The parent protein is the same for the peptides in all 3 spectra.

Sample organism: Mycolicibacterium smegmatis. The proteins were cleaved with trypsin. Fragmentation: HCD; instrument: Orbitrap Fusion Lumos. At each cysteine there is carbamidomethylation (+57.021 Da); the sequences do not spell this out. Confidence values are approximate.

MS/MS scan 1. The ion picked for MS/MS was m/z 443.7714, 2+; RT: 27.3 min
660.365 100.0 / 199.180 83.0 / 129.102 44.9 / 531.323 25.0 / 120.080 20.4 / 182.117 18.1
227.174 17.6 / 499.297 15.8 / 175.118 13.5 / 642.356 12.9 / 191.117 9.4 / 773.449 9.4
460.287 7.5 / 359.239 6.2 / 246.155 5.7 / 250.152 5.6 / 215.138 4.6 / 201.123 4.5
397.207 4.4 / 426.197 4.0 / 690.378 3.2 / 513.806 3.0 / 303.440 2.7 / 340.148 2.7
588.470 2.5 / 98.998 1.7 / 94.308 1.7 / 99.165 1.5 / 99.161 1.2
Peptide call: LIEATLAR
Confidence: firm, 99%
Ion assignments:
660.365 100.0 (y6) / 199.180 83.0 (a2) / 129.102 44.9 (n/a) / 531.323 25.0 (y5) / 120.080 20.4 (n/a) / 182.117 18.1 (n/a)
227.174 17.6 (b2) / 499.297 15.8 (n/a) / 175.118 13.5 (y1) / 642.356 12.9 (y6-H2O) / 191.117 9.4 (n/a) / 773.449 9.4 (y7)
460.287 7.5 (y4) / 359.239 6.2 (y3) / 246.155 5.7 (y2) / 250.152 5.6 (n/a) / 215.138 4.6 (int. TL) / 201.123 4.5 (n/a)
397.207 4.4 (n/a) / 426.197 4.0 (n/a) / 690.378 3.2 (n/a) / 513.806 3.0 (n/a) / 303.440 2.7 (n/a) / 340.148 2.7 (n/a)
588.470 2.5 (n/a) / 98.998 1.7 (n/a) / 94.308 1.7 (n/a) / 99.165 1.5 (n/a) / 99.161 1.2 (n/a)

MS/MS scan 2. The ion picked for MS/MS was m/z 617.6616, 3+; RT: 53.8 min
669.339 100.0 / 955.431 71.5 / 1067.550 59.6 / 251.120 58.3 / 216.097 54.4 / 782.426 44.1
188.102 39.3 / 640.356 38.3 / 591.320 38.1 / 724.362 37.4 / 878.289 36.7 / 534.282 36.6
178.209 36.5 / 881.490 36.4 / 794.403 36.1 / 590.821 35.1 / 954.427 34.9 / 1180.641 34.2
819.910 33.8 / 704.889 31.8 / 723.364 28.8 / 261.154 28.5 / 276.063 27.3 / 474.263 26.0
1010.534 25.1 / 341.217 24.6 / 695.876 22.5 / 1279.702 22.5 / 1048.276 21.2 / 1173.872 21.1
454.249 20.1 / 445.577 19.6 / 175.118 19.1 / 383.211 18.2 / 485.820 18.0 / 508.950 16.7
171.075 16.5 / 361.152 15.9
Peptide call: NTDLQVLGEVLSQAHAR
Confidence: firm, 99%
Ion assignments:
669.339 100.0 (y6) / 955.431 71.5 (n/a) / 1067.550 59.6 (y10) / 251.120 58.3 (n/a) / 216.097 54.4 (b2) / 782.426 44.1 (y7)
188.102 39.3 (a2) / 640.356 38.3 (y12²⁺) / 591.320 38.1 (y11²⁺ 13C) / 724.362 37.4 (n/a) / 878.289 36.7 (n/a) / 534.282 36.6 (y10²⁺)
178.209 36.5 (n/a) / 881.490 36.4 (y8) / 794.403 36.1 (b15-H2O²⁺) / 590.821 35.1 (y11²⁺) / 954.427 34.9 (n/a) / 1180.641 34.2 (y11)
819.910 33.8 (n/a) / 704.889 31.8 (n/a) / 723.364 28.8 (n/a) / 261.154 28.5 (n/a) / 276.063 27.3 (n/a) / 474.263 26.0 (n/a)
1010.534 25.1 (y9) / 341.217 24.6 (int. LQV) / 695.876 22.5 (y13-NH3²⁺) / 1279.702 22.5 (y12) / 1048.276 21.2 (n/a) / 1173.872 21.1 (n/a)
454.249 20.1 (y4) / 445.577 19.6 (n/a) / 175.118 19.1 (y1) / 383.211 18.2 (y3) / 485.820 18.0 (n/a) / 508.950 16.7 (n/a)
171.075 16.5 (n/a) / 361.152 15.9 (n/a)

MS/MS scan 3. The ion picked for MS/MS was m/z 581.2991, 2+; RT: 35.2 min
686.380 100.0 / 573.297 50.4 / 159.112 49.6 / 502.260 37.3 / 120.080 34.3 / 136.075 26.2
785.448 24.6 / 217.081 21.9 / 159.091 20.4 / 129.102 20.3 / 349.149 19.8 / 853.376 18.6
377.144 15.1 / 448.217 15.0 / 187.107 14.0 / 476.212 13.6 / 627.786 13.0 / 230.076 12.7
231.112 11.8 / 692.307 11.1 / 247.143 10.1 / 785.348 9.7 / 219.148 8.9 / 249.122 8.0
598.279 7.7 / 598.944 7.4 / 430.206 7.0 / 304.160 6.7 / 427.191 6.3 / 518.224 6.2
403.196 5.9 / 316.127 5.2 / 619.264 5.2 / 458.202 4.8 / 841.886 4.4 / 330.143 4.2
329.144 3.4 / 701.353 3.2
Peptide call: GGDFVLAPTER
Confidence: firm, 99%
Ion assignments:
686.380 100.0 (y6) / 573.297 50.4 (y5) / 159.112 49.6 (n/a) / 502.260 37.3 (y4) / 120.080 34.3 (immonium F) / 136.075 26.2 (n/a)
785.448 24.6 (y7) / 217.081 21.9 (n/a) / 159.091 20.4 (n/a) / 129.102 20.3 (n/a) / 349.149 19.8 (a4) / 853.376 18.6 (n/a)
377.144 15.1 (b4) / 448.217 15.0 (a5) / 187.107 14.0 (n/a) / 476.212 13.6 (b5) / 627.786 13.0 (n/a) / 230.076 12.7 (b3)
231.112 11.8 (n/a) / 692.307 11.1 (n/a) / 247.143 10.1 (int. FV) / 785.348 9.7 (n/a) / 219.148 8.9 (int. FV-CO) / 249.122 8.0 (n/a)
598.279 7.7 (n/a) / 598.944 7.4 (n/a) / 430.206 7.0 (n/a) / 304.160 6.7 (y2) / 427.191 6.3 (n/a) / 518.224 6.2 (n/a)
403.196 5.9 (n/a) / 316.127 5.2 (n/a) / 619.264 5.2 (n/a) / 458.202 4.8 (b5-H2O) / 841.886 4.4 (n/a) / 330.143 4.2 (n/a)
329.144 3.4 (n/a) / 701.353 3.2 (n/a)

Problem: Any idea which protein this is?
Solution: Polyketide synthase (pks, Q3L885).